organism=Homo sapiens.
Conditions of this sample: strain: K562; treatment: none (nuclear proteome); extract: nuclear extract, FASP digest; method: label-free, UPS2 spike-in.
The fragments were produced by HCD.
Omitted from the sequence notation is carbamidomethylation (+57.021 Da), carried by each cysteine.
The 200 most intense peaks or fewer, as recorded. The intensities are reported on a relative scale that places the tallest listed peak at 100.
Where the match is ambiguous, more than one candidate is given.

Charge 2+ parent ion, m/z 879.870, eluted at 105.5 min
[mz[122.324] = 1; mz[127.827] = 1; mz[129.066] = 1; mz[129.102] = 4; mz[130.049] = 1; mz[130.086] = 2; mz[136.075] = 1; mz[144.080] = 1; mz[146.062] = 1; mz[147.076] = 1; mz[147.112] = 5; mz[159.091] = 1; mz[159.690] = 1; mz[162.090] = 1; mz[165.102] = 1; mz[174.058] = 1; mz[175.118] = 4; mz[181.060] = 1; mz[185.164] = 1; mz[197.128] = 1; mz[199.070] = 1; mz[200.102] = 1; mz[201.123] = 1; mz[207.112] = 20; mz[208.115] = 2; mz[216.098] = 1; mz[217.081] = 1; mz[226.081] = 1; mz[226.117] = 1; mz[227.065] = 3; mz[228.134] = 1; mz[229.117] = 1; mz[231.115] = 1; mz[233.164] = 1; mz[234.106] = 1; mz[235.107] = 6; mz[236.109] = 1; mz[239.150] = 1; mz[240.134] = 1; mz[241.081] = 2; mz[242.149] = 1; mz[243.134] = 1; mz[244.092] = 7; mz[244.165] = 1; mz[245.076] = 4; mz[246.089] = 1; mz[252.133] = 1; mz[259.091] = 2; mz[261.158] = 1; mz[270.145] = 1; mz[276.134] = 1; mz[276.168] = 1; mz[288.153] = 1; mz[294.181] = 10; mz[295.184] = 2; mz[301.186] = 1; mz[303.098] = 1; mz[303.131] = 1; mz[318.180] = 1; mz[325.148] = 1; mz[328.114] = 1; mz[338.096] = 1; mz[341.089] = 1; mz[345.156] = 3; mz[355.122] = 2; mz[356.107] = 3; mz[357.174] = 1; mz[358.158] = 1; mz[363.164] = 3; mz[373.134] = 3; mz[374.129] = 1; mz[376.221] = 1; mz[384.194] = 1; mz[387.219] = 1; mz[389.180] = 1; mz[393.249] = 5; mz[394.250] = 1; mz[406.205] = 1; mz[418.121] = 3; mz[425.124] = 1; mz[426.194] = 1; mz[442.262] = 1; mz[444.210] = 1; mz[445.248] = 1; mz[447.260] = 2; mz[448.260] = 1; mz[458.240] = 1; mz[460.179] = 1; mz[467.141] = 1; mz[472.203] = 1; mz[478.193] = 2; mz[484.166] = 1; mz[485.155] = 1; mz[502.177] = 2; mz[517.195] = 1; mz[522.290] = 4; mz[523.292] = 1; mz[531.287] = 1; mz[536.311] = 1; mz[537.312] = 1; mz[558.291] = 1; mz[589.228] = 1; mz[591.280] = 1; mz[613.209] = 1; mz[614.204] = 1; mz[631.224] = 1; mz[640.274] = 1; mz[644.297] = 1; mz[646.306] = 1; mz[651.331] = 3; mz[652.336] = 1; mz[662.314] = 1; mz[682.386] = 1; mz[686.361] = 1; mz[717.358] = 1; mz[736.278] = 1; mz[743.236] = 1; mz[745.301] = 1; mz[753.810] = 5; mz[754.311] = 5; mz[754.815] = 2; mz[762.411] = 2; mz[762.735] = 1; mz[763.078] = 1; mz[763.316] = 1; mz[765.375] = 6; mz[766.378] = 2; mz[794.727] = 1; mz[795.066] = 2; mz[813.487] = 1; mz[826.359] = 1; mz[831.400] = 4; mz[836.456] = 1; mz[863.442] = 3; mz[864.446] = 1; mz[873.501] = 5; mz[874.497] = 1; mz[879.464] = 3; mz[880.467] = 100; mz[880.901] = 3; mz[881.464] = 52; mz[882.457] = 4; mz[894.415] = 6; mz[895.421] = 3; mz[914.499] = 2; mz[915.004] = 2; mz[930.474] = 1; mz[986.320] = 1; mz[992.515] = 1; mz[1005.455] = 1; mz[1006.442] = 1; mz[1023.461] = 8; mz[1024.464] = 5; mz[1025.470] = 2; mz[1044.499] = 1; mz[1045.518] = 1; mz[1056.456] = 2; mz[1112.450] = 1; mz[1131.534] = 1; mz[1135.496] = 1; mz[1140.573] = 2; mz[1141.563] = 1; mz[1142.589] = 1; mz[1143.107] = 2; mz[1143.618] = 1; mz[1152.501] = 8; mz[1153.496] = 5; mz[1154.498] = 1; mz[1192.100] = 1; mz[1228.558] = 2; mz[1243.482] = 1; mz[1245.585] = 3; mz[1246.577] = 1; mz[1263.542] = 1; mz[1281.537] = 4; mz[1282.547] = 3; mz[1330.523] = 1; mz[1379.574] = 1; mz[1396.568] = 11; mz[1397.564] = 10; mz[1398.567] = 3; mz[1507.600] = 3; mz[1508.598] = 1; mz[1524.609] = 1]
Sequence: SFQDEEEENEEVFK, confident, 99%
Modified residues: none
Molecular formula: C75H107N17O32
Theoretical neutral mass: 1757.7268 Da
Bonds covered: 12 of 13
Protein match: PAX3- and PAX7-binding protein 1 (PAXBP1, Q9Y5B6)
Taxon: Homo sapiens
Interpreted peaks: 147.112: y1, 294.181: y2, 393.249: y3, 522.290: y4, 651.331: y5, 765.375: y6, 894.415: y7, 1023.461: y8, 1152.501: y9, 1281.537: y10, 1396.568: y11, 235.107: b2, 363.164: b3, 478.193: b4, 736.278: b6, 129.102: y1-H2O, 130.086: y1-NH3, 276.168: y2-H2O, 376.221: y3-NH3, 1005.455: y8-H2O, 1006.442: y8-NH3, 1263.542: y10-H2O, 1507.600: y12-NH3, 753.810: y12-H2O(2+), 754.311: y12-NH3(2+), 345.156: b3-H2O, 460.179: b4-H2O, 589.228: b5-H2O, 207.112: a2, 201.123: internal EV-CO, 216.098: internal QD-CO, 217.081: internal DE-CO, 227.065: internal DE-H2O, 229.117: internal EV, 241.081: internal EE-H2O, 244.092: internal QD, 245.076: internal DE, 259.091: internal EE, 276.134: internal FQ, 355.122: internal QDE-H2O, 358.158: internal EEV, 373.134: internal QDE, 472.203: internal NEEV, 502.177: internal QDEE, 208.115: a2 M+1, 236.109: b2 M+1, 295.184: y2 M+1, 394.250: y3 M+1, 523.292: y4 M+1, 652.336: y5 M+1, 754.815: y12-NH3(2+) M+1, 766.378: y6 M+1, 895.421: y7 M+1, 1024.464: y8 M+1, 1025.470: y8 M+2, 1153.496: y9 M+1, 1154.498: y9 M+2, 1282.547: y10 M+1, 1397.564: y11 M+1, 1398.567: y11 M+2, 1508.598: y12-NH3 M+1